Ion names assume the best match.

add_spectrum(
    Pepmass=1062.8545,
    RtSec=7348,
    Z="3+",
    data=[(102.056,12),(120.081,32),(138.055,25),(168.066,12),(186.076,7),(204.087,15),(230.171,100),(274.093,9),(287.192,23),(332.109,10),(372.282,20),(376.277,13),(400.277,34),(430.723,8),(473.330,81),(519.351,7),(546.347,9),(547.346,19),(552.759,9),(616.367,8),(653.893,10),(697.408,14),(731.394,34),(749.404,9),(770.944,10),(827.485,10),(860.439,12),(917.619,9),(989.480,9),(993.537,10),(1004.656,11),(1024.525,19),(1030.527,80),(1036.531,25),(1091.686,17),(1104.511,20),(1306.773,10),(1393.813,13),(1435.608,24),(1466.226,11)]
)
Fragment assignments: 376.277 y1+, 473.330 y2+, 917.619 y4+, 1004.656 y5+, 1091.686 y6+, 546.347 y6++, 1306.773 y8+, 653.893 y8++, 1393.813 y9+, 697.408 y9++, 770.944 y10++, 827.485 y11++, 287.192 b1+, 400.277 b2+, 547.346 b3+, 616.367 b4-H3PO4+, 731.394 b5-H3PO4+, 860.439 b6-H3PO4+, 989.480 b7-H3PO4+, 1104.511 b8-H3PO4+, 1435.608 b11-H3PO4+, 372.282 a2+, 519.351 a3+, 332.109 int. EDS, 102.056 Imm-E, 120.081 Imm-F, 230.171 cleaved tag
First choice: (+229.16)-GLFS(+79.97)DEEDSEDLFSSQSSSK(+229.16)PK(+229.16) (almost certain)
Mods: a TMT 6/10/11-plex tag on the N-terminus, phosphorylation on S4, a TMT 6/10/11-plex tag on K20 and a TMT 6/10/11-plex tag on K22
Molecular formula: C126[13C]12H216N28[15N]3O52P
Error: +4.9 ppm
Matched intensity: 71%
Organism: Mus musculus
Order taken from the database: S4-D11, S15-Q16, S19-K20

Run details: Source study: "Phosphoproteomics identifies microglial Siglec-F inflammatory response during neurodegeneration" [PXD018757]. organism=Mus musculus. The sample: method: TMT labelled, phosphopeptide enrichment, LC-MS/MS. Enzymatic digestion was performed using trypsin. MS2 fragmentation method: HCD.